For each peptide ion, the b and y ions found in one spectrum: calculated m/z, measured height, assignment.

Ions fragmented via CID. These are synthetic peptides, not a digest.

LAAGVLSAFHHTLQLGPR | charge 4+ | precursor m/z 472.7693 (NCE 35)
185.1284[5.0] (b2),329.1932[1.0] (y3),440.2471[1.0] (b13 3+),442.2773[2.0] (y4),455.2458[3.0] (y12 3+)
482.9333[1.0] (b14 3+),492.9405[3.0] (y13 3+),525.9633[2.0] (y14 3+),544.9705[10.0] (y15 3+),568.6495[100.0] (y16 3+)
570.3358[3.0] (y5),592.3286[26.0] (y17 3+),603.3250[2.0] (b12 2+),638.8491[2.0] (y11 2+),682.3651[6.0] (y12 2+)
683.4086[1.0] (b8),738.9072[4.0] (y13 2+)

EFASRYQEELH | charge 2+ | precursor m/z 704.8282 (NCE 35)
269.1608[13.0] (y2),277.1183[2.0] (b2),398.2034[7.0] (y3),409.6876[1.0] (y6 2+),435.1874[1.0] (b4)
441.7089[1.0] (b7 2+),506.2302[1.0] (b8 2+),527.2460[5.0] (y4),531.2542[3.0] (y8 2+),566.7727[5.0] (y9 2+)
570.7515[5.0] (b9 2+),591.2885[9.0] (b5),627.2935[2.0] (b10 2+),640.3069[30.0] (y10 2+),655.3046[3.0] (y5)
754.3519[4.0] (b6),818.3679[7.0] (y6),882.4105[11.0] (b7),974.4690[2.0] (y7),1011.4531[20.0] (b8)
1061.5011[3.0] (y8),1132.5382[3.0] (y9),1140.4956[48.0] (b9),1253.5797[100.0] (b10)

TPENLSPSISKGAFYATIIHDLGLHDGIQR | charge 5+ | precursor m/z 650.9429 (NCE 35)
199.1077[3.0] (b2),299.1630[1.5] (y8 3+),303.1775[1.5] (y2),328.1503[4.5] (b3),336.8577[1.5] (y9 3+)
363.1881[10.6] (y6 2+),416.2616[3.0] (y3),419.7301[1.5] (y7 2+),420.8863[18.2] (y11 3+),442.1932[6.1] (b4)
448.2408[4.5] (y8 2+),458.5810[21.2] (y12 3+),473.2831[19.7] (y4),496.2757[13.6] (y13 3+),504.7829[40.9] (y9 2+)
529.9583[18.2] (y14 3+),553.6373[13.6] (y15 3+),555.2773[16.7] (b5),562.2964[19.7] (y10 2+),577.8062[6.1] (b11 2+)
588.3100[24.2] (y5),606.3170[12.1] (b12 2+),607.9917[15.1] (y16 3+),630.8258[100.0] (y11 2+),642.3093[37.9] (b6)
657.0145[4.5] (y17 3+),680.6935[6.1] (y18 3+),687.3679[69.7] (y12 2+),699.7007[33.3] (y19 3+),710.0406[19.7] (b20 3+)
715.3698[9.1] (b14 2+),725.3689[16.7] (y6),739.3621[10.6] (b7),742.3990[21.2] (y20 3+),743.9099[12.1] (y13 2+)
748.3829[50.0] (b21 3+),771.4097[24.2] (y21 3+),786.0776[10.6] (b22 3+),794.4337[34.8] (y14 2+),796.9014[9.1] (b15 2+)
805.0848[13.6] (b23 3+),809.1044[9.1] (y22 3+),826.3941[7.6] (b8),829.9523[25.8] (y15 2+),832.4199[10.6] (b16 2+)
838.4530[15.1] (y7),842.7795[7.6] (b24 3+),870.4660[50.0] (y24 3+),882.9438[10.6] (b17 2+),888.4658[3.0] (b25 3+)
895.4744[7.6] (y8),899.4767[18.2] (y25 3+),911.4839[13.6] (y16 2+),926.8081[3.0] (b26 3+),937.1714[3.0] (y26 3+)
939.4782[13.6] (b9),945.8152[1.5] (b27 3+),975.1857[1.5] (y27 3+),985.0181[1.5] (y17 2+),1008.5585[9.1] (y9)
1018.1999[3.0] (y28 3+),1020.5367[4.5] (y18 2+),1026.5103[6.1] (b10),1049.0475[7.6] (y19 2+),1050.5508[3.0] (y29 3+)
1123.5854[7.6] (y10),1154.6052[3.0] (b11),1156.6110[1.5] (y21 2+),1207.1235[3.0] (b23 2+)